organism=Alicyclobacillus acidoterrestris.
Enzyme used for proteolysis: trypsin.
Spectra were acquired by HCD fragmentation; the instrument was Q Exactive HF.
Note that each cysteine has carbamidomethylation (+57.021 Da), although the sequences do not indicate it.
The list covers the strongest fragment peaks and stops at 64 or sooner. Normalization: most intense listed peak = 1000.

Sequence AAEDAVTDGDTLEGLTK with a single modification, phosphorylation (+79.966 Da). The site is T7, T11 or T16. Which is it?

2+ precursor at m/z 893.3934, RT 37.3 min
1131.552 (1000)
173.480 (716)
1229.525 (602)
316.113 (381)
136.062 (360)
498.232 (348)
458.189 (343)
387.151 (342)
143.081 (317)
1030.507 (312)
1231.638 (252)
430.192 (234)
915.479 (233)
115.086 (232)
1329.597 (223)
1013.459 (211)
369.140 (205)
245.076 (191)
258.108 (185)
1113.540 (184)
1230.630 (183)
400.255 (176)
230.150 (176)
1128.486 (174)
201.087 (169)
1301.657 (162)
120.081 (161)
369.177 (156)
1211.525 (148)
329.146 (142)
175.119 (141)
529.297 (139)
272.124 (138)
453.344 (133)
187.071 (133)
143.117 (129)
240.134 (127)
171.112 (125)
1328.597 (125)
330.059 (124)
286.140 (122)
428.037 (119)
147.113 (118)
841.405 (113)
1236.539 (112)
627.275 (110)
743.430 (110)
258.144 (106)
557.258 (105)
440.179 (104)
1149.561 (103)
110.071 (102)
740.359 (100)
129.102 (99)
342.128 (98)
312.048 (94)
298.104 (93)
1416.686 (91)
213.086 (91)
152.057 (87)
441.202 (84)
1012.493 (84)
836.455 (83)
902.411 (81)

The ions y5 at 627.275 and y6 at 740.359 fit T16 and not T11. y4 at 498.232, y9 at 1013.459 and y10 at 1128.486 can be explained by T16 but not by T7. T16 bears the modification, and the peptide is AAEDAVTDGDTLEGLT[+79.9663]K.

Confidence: 99%
Explained peaks: 147.113 y1; 498.232 y4; 627.275 y5; 740.359 y6; 841.405 y7; 1013.459 y9; 1128.486 y10; 1229.525 y11; 1328.597 y12; 143.081 b2; 272.124 b3; 387.151 b4; 458.189 b5; 557.258 b6; 129.102 y1-H2O; 230.150 y2-H3PO4; 400.255 y4-H3PO4; 529.297 y5-H3PO4; 743.430 y7-H3PO4; 915.479 y9-H3PO4; 1030.507 y10-H3PO4; 1131.552 y11-H3PO4; 1211.525 y11-H2O; 1230.630 y12-H3PO4; 1301.657 y13-H3PO4; 1416.686 y14-H3PO4; 369.140 b4-H2O; 440.179 b5-H2O; 115.086 a2; 430.192 a5; 143.117 int(AV-CO); 171.112 int(AV); 187.071 int(DA); 201.087 int(AE); 245.076 int(ED); 286.140 int(DAV); 298.104 int(AED-H2O); 316.113 int(AED); 1231.638 y12-H3PO4 M+1